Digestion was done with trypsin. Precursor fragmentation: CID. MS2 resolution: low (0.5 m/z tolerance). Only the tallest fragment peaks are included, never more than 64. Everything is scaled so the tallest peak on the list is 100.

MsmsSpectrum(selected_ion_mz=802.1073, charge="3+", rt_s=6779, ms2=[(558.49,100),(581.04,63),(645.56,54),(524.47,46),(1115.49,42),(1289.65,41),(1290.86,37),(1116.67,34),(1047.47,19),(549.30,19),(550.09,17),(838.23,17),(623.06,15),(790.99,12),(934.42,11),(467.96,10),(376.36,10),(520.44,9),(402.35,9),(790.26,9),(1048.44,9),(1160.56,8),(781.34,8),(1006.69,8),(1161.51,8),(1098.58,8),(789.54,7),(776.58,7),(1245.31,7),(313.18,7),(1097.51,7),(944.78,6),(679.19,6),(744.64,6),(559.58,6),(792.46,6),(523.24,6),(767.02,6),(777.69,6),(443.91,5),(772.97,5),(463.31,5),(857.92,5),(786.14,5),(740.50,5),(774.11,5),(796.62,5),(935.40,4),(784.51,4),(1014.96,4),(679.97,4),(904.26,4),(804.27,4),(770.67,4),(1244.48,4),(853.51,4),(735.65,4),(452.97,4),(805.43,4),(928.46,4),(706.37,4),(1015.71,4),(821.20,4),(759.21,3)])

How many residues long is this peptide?
17 amino acid residues.

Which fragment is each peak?
y1 = 376.36 | y2 = 463.31 | y3 = 520.44 | y4 = 706.37 | y5^2+ = 402.35 | y8 = 1115.49 | y8^2+ = 558.49 | y9 = 1244.48 | y9^2+ = 623.06 | b5 = 821.20 | b6 = 934.42 | b6^2+ = 467.96 | b7 = 1047.47 | b7^2+ = 524.47 | b8 = 1160.56 | b8^2+ = 581.04 | b9 = 1289.65 | b9^2+ = 645.56 | b16^2+ = 1014.96 | y8-H2O = 1097.51 | y8-H2O^2+ = 549.30 | b6 iso1 = 935.40 | b7 iso1 = 1048.44 | y8 iso1 = 1116.67 | b8 iso1 = 1161.51

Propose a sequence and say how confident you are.
[TMT6plex]-GLEYEILLEPNTPWGSK[TMT6plex]
Assignment confidence: firm, 99%